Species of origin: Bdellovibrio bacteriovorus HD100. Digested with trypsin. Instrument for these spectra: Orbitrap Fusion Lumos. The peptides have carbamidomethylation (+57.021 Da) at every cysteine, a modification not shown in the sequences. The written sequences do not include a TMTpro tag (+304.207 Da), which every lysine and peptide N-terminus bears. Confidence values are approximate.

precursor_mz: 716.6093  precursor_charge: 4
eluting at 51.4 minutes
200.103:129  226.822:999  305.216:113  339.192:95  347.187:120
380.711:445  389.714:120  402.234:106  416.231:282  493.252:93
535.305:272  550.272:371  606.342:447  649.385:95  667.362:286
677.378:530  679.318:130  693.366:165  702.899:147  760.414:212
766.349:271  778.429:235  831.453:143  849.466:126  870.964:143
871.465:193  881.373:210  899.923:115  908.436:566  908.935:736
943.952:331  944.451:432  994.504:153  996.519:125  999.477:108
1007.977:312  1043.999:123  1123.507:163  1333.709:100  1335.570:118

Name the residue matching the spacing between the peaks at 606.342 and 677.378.
Subtraction gives 71.036, which matches the residue mass of alanine (A) (71.037).

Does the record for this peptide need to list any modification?
None.

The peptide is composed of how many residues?
Its length is 24 residues.

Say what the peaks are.
  493.252 y4
  550.272 y5 +G
  679.318 y6 +E
  766.349 y7 +S
  881.373 y8 +D
  1123.507 y10 +IE
  1335.570 y12 +PD
  908.436 y16(2+)
  943.952 y17(2+) +A
  1007.977 y18(2+) +Q
  535.305 b2 +TE
  606.342 b3 +A
  677.378 b4 +A
  778.429 b5 +T
  849.466 b6 +A
  870.964 b14(2+)
  899.923 y16-NH3(2+)
  999.477 y18-NH3(2+)
  760.414 b5-H2O
  831.453 b6-H2O
  649.385 a4
  200.103 int AQ
  693.366 int PVRQPD
  305.216 whole tag
  871.465 b14(2+) isotope
  908.935 y16(2+) isotope
  944.451 y17(2+) isotope

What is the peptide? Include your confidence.
TEAATAQAPVRQPDIEDSEGFNGR
Probability correct: 99%
Alternatives: none in contention

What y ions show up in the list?
y4, y5, y6, y7, y8, y10, y12, y16, y17 and y18.